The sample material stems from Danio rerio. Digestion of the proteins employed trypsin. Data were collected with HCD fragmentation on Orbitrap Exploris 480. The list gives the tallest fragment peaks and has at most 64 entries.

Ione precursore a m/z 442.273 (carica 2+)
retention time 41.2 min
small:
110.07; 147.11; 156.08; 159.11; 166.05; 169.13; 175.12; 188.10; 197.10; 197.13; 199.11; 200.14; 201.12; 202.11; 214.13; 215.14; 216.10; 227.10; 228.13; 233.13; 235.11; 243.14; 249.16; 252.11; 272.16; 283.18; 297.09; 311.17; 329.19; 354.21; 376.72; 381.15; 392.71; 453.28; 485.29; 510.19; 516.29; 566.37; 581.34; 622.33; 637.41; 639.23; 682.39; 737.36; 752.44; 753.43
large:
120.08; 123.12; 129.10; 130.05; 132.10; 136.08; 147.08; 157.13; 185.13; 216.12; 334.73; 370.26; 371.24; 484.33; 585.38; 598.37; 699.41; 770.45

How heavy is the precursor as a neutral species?
The value is 882.531 Da, the product of (m/z − 1.00728) and 2.

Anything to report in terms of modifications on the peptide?
No, nothing to report.

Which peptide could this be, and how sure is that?
IATNLPVR [0.99]

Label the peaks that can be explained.
157.13 = a2 | 169.13 = internal PV-CO | 175.12 = y1 | 185.13 = b2 | 188.10 = internal TN-CO | 197.13 = internal PV | 200.14 = internal NL-CO | 216.10 = internal TN | 228.13 = internal NL | 354.21 = y3-NH3 | 371.24 = y3 | 376.72 = y7-H2O^2 | 484.33 = y4 | 581.34 = y5-NH3 | 598.37 = y5 | 682.39 = y6-NH3 | 699.41 = y6 | 752.44 = y7-H2O | 770.45 = y7

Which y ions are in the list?
y1, y3, y4, y5, y6 and y7.

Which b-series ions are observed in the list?
b2.

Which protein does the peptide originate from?
Uncharacterized protein isoform X1 (a2m3h, A0AC58J087), residues 714 to 721; number of other genes with the same peptide: 3.